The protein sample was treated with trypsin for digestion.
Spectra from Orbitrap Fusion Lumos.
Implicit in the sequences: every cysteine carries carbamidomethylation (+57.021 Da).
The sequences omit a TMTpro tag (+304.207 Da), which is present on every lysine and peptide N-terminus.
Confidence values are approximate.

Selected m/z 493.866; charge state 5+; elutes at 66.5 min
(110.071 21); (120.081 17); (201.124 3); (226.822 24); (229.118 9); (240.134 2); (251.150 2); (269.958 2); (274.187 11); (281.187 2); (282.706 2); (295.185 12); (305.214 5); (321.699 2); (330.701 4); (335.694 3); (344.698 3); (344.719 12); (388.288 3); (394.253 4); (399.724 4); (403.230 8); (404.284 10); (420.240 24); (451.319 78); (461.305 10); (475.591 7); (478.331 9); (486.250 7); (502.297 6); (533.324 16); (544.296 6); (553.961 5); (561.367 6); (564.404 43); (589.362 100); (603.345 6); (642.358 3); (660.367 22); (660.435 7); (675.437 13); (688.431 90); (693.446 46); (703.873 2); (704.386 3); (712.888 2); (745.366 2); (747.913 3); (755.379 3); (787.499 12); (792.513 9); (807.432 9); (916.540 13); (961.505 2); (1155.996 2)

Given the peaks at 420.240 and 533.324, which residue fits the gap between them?
Measured gap 113.084 versus residue mass 113.084: a match to leucine or isoleucine (L/I).

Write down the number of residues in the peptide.
The peptide is 18 residues long.

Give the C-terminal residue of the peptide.
That is arginine (R).

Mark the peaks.
y(2) +VR 274.187
y(3) +E 403.230
y(4) +V 502.297
y(5) +T 603.345
y(6) +G 660.367
y(7) +F 807.432
y(13)^2 747.913
b(1) +D 420.240
b(2) +L 533.324
b(3)^2 +H 335.694
b(5)^2 +WD 486.250
b(9)^2 712.888
b(9)^3 475.591
y(6)-H2O 642.358
b(9)-H2O^2 703.873
immonium H 110.071
immonium F 120.081
cleaved tag 305.214

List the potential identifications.
DLHWDIRPSPHFGTVEVR
Confidence in the match: secure
Runners-up: none